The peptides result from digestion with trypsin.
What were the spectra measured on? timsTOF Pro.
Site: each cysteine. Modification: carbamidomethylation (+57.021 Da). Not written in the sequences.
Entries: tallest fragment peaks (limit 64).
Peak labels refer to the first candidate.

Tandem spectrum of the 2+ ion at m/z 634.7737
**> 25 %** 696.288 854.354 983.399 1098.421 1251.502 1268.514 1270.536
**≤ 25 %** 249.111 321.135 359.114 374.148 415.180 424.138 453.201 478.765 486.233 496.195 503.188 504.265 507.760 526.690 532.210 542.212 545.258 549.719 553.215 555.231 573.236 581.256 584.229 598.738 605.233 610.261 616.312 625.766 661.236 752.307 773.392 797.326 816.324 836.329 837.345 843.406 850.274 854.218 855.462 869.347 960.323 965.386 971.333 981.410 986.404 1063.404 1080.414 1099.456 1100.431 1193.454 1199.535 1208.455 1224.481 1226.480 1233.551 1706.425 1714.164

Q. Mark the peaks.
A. y3 +DYR (453.20); y4 +Q (581.26); y5 +D (696.29); y6 +T (797.33); y7 +G (854.35); y8 +E (983.40); y9 +D (1098.42); y9 2+ (549.72); b4 (415.18); b6 +GT (573.24); b8 +DQ (816.32); y7-H2O (836.33); y7-NH3 (837.35); y8-H2O (965.39); y9-H2O (1080.41); b6-H2O (555.23); precursor-H2O 2+ (625.77); int DQD (359.11)

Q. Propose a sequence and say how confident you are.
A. GLDEGTDQDYR, 99%

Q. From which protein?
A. Transcription elongation factor Spt6 (PDIGIT_LOCUS15672, A0A9W4UUK2), residues 192 to 202.

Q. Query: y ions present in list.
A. y3, y4, y5, y6, y7, y8 and y9.

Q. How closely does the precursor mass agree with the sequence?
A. Calc. m/z 634.7731, error +0.9 ppm.